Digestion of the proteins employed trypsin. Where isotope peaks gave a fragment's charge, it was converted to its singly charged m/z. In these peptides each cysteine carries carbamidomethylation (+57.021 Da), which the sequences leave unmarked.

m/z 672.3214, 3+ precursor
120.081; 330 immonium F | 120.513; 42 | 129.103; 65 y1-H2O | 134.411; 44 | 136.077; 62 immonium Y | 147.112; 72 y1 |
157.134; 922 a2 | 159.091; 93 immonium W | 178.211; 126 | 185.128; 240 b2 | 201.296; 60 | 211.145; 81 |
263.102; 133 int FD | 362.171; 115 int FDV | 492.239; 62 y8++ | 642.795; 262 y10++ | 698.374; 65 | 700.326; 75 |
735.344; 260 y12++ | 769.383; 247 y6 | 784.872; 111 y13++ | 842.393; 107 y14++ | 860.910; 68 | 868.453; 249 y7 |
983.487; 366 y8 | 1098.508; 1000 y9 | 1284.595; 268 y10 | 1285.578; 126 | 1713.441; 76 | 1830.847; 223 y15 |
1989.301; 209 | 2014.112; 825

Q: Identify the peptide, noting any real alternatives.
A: AIFDVANWN(deam)DVSSRYEK
Estimated confidence: firm
Alternatives: none